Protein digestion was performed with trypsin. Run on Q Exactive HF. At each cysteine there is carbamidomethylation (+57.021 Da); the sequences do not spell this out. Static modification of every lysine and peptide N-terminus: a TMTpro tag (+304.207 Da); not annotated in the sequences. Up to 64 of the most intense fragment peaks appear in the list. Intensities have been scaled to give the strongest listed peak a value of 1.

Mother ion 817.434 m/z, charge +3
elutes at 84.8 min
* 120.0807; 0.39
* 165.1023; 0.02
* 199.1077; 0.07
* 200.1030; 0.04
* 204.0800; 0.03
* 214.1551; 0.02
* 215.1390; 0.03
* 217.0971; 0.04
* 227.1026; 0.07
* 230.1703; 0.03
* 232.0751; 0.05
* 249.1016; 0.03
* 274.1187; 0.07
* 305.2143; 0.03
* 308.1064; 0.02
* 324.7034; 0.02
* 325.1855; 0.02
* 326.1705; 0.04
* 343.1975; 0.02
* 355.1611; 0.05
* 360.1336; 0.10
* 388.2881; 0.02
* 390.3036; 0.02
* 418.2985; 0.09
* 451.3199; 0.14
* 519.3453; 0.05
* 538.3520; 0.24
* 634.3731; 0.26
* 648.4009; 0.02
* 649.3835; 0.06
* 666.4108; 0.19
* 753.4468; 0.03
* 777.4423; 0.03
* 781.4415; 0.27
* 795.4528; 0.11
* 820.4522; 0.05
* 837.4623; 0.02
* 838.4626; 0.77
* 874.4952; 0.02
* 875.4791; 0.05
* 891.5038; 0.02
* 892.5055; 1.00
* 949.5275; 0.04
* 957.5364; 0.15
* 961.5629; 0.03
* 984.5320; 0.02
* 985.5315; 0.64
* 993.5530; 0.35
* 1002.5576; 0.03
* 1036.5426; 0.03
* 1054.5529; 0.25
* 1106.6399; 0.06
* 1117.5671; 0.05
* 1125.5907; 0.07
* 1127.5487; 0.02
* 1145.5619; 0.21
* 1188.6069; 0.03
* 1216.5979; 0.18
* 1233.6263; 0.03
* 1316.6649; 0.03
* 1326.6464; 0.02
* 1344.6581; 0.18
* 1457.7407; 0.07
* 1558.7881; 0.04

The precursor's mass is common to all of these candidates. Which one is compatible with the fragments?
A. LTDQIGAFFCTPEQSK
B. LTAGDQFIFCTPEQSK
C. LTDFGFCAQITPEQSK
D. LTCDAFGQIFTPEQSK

C

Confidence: confident
Labelled peaks:
892.5055,y5
838.4626,b5
985.5315,b6
120.0807,imm. F
993.5530,y6
781.4415,b4
634.3731,b3
538.3520,y2
1145.5619,b7
666.4108,y3
1216.5979,b8
1344.6581,b9
957.5364,a6
451.3199,y1
795.4528,y4
360.1336,internal CAQ
418.2985,b1
227.1026,internal PE
1457.7407,b10
199.1077,internal TP
649.3835,y3-NH3
1106.6399,y7
232.0751,internal CA
1117.5671,a7
355.1611,internal PEQ
519.3453,b2
820.4522,b5-H2O
875.4791,y5-NH3
1558.7881,b11
200.1030,internal AQ
215.1390,internal IT
204.0800,internal CA-CO
305.2143,tag ion
753.4468,a4
1316.6649,a9
777.4423,y4-H2O
1188.6069,a8
324.7034,y3-H2O 2+
874.4952,y5-H2O
308.1064,internal FC
1326.6464,b9-H2O
325.1855,internal QIT-H2O
1127.5487,b7-H2O
648.4009,y3-H2O
343.1975,internal QIT
390.3036,a1